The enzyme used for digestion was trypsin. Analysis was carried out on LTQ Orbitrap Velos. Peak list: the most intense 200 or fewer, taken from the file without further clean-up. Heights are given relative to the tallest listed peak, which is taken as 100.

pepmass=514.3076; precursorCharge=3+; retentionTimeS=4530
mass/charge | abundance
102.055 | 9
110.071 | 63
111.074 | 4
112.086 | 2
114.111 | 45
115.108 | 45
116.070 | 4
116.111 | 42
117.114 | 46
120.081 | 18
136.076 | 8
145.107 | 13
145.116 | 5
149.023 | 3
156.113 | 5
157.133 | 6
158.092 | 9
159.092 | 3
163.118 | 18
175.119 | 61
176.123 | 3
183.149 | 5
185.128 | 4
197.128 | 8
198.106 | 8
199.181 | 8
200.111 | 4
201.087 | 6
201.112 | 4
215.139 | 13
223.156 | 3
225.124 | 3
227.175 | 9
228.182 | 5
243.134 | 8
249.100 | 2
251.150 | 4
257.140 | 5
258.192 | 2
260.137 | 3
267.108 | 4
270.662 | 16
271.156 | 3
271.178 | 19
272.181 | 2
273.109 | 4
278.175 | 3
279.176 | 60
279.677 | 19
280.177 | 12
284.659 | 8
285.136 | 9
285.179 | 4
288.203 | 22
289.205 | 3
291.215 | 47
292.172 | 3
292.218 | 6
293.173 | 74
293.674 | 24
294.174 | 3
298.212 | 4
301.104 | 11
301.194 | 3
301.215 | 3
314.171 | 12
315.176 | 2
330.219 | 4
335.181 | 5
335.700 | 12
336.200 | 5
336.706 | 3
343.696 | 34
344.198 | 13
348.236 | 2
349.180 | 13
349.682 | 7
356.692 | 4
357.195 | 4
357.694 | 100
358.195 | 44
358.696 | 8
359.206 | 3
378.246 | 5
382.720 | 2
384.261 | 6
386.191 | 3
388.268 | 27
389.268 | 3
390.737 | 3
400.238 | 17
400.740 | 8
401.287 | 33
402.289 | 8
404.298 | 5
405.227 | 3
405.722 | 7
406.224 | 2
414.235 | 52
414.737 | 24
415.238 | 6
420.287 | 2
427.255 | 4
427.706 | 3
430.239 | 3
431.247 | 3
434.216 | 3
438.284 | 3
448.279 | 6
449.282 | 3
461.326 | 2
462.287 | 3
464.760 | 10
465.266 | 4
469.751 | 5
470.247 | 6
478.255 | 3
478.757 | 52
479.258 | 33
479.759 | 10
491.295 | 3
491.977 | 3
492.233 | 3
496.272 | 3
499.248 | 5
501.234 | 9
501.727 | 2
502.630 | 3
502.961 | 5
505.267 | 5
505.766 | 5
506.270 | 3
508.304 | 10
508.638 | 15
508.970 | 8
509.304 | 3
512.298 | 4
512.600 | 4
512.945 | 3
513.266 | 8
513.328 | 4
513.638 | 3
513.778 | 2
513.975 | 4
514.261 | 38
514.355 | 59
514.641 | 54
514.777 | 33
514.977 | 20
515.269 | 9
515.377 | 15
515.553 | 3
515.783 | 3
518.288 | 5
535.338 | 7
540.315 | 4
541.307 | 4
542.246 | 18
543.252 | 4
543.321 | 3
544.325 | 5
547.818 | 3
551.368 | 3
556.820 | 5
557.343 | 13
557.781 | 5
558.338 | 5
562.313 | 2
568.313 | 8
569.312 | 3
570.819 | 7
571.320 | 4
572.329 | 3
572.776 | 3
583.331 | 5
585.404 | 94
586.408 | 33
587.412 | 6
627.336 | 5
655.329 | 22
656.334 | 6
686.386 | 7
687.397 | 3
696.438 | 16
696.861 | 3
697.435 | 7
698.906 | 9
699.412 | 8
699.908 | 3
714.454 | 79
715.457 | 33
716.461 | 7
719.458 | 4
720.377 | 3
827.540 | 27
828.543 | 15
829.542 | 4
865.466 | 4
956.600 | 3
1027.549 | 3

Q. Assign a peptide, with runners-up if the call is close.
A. [iTRAQ4plex]-RFHELEAIILR (0.99)

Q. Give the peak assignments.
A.
ion	m/z
b4^2	357.694
y5	585.404
y6	714.454
b3^2	293.173
imm. H	110.071
y1	175.119
b5^2	414.235
b6^2	478.757
reporter ion	117.114
reporter ion	114.111
reporter ion	115.108
b4^2 13C	358.195
reporter ion	116.111
b6^2 13C	479.258
y5 13C	586.408
y6 13C	715.457
y3	401.287
y7	827.540
b5^2 13C	414.737
b3^2 13C	293.674
y2	288.203
y2-17	271.178
imm. F	120.081
y6-18	696.438
y7 13C	828.543
precursor-18^3 13C	508.638
b4-17^2	349.180
a3	557.343
cleaved tag	145.107
int EL-28	215.139
int LEA	314.171
precursor-18^3	508.304
b6^2 13C2	479.759
imm. E	102.055
int II	227.175
int FH	285.136
y1-17	158.092
int EL	243.134
y3 13C	402.289
precursor-18^3 13C2	508.970
int II-28	199.181
b3-17	568.313
b3-17^2	284.659
b4^2 13C2	358.696
y6-18 13C	697.435
b5-17^2	405.722
y6 13C2	716.461
b8^2	570.819
b4-17^2 13C	349.682
b5^2 13C2	415.238
b2	448.279
b6-17^2	470.247
y3-17	384.261
int AI-28	157.133
y5 13C2	587.412
int EA	201.087
int FH-28	257.140
b7-17^2	505.766
b6-18^2	469.751
a3 13C	558.338
b7-18^2	505.267
b8^2 13C	571.320
int AII	298.212
int LEAI	427.255
int AI	185.128
y7 13C2	829.542
int HE	267.108
imm. H 13C	111.074
y1 13C	176.123
int EL-18	225.124
b5-18^2	405.227
b3-17 13C	569.312
b7	1027.549
b2 13C	449.282
y2 13C	289.205
precursor-18^3 13C3	509.304
b7-17^2 13C	506.270
b3^2 13C2	294.174
imm. R-17	112.086
int HE-18	249.100
int LEA 13C	315.176
a2	420.287
y2-17 13C	272.181
b5-17^2 13C	406.224

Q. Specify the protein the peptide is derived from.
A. CXXC-type zinc finger protein 1 (CXXC1, Q9P0U4), residues 450 to 460.

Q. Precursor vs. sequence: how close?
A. Theoretical m/z = 514.3075, thus error = +0.2 ppm.